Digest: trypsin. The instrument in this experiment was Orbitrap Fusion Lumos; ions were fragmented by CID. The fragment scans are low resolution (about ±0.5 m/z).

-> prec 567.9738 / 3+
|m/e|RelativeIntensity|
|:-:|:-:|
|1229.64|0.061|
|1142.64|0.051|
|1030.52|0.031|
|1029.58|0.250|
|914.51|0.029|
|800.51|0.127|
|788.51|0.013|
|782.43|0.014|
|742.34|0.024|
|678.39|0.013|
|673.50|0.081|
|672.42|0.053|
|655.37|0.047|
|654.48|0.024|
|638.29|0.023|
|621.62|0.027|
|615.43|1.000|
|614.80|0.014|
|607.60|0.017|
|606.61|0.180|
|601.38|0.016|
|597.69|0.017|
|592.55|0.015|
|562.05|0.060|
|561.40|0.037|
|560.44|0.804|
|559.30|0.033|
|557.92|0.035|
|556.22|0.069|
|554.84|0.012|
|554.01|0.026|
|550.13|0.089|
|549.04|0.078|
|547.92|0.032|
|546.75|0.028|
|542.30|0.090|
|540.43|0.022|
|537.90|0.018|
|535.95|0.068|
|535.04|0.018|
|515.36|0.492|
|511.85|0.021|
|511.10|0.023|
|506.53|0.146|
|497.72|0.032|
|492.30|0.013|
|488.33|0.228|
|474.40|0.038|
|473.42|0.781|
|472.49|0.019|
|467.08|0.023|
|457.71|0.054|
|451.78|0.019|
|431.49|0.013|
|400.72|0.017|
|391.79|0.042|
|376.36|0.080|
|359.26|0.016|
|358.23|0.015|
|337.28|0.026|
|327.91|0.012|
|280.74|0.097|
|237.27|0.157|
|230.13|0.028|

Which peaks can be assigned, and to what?
y1+ (376.36), y2+ (473.42), y2++ (237.27), y3+ (560.44), y3++ (280.74), y4+ (673.50), y5+ (788.51), y8++ (559.30), b2+ (488.33), b5+ (800.51), b6+ (914.51), b6++ (457.71), b7+ (1029.58), b7++ (515.36), b8+ (1142.64), b9+ (1229.64), b9++ (615.43), b4-H2O+ (654.48), b5-H2O++ (391.79), b7-H2O++ (506.53), b9-H2O++ (606.61), p-H2O+++ (562.05), y2+ iso1 (474.40), y3+ iso1 (561.40)

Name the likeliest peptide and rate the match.
(tmt)-EEPSQNDISPK(tmt)
Probability: 99%

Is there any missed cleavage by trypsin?
No missed sites.

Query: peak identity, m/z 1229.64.
The ion b9+ accounts for m/z 1229.64: the first 9 residues (EEPSQNDIS), charge 1+.

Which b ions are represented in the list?
b2, b5, b6, b7, b8 and b9.